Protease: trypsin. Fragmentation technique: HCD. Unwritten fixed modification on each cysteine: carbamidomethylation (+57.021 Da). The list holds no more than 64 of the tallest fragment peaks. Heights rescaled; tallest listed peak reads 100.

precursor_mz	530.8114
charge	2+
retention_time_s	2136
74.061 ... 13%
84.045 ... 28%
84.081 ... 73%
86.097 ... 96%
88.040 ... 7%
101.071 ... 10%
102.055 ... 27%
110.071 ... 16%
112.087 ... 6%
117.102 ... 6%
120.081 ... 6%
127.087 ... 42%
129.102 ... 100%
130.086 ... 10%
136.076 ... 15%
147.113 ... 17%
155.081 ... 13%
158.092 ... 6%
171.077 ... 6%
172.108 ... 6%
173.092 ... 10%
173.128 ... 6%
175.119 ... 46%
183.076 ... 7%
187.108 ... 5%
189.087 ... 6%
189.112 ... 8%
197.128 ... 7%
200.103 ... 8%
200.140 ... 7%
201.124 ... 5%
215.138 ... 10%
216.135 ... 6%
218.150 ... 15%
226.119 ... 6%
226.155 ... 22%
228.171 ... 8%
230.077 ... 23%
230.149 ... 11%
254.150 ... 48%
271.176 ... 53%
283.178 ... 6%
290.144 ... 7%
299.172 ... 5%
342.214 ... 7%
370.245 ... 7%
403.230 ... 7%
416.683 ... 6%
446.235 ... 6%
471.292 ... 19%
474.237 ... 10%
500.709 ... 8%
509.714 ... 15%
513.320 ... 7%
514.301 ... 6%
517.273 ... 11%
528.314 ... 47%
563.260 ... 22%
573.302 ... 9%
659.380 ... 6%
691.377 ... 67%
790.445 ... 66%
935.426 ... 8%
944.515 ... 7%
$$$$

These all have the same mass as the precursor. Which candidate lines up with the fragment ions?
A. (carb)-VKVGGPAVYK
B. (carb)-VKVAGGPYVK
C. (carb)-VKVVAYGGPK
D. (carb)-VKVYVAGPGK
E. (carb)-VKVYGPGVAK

E. Compare the matched b and y ions: 5 for A, 5 for B, 5 for C, 6 for D and 8 for E.

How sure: 98%
Assignments:
- y_1 +K, 147.113
- y_2 +A, 218.150
- y_5 +PGV, 471.292
- y_6 +G, 528.314
- y_7 +Y, 691.377
- y_8 +V, 790.445
- b_2 +(carb)-VK, 271.176
- b_3 +V, 370.245
- y_1-H2O, 129.102
- y_1-NH3, 130.086
- y_2-H2O, 200.140
- y_2-NH3, 201.124
- b_2-NH3, 254.150
- b_5-NH3, 573.302
- imm K-NH3, 84.081
- imm Y, 136.076